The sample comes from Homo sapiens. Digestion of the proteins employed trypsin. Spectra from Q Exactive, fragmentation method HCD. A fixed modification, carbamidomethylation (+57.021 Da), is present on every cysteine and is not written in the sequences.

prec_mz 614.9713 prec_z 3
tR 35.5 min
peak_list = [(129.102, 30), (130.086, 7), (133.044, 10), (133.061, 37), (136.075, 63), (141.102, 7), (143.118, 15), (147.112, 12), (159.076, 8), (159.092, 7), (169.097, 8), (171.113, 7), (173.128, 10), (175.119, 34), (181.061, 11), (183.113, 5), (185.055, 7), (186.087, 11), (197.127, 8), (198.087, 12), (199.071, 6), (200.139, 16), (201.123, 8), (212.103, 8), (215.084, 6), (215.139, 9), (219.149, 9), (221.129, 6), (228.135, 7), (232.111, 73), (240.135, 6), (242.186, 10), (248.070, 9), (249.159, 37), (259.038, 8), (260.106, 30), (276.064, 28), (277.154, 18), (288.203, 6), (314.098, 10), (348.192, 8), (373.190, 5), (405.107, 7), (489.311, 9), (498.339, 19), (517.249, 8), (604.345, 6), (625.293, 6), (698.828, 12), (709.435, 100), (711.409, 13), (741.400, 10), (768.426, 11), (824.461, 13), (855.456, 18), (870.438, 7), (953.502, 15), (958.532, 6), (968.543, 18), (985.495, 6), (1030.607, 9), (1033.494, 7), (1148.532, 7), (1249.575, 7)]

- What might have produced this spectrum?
  LYAVFTDYEHDKVSR
Conf.: 0.99

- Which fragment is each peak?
  - immonium Y, 136.075
- a2, 249.159
- y1, 175.119
- b2, 277.154
- y11(2+), 698.828
- y6, 741.400
- y4, 489.311
- y8(2+), 517.249
- b3, 348.192
- y8, 1033.494
- y9, 1148.532
- y7, 870.438
- y10, 1249.575
- y5, 604.345
- y10(2+), 625.293
Likely co-fragmented peptide: DCEDPNPLIR, charge 2, m/z 614.79; its peaks: b2 276.064, y2 288.203, b3 405.107, y4 498.339, y6 709.435, y7 824.461, y8 953.502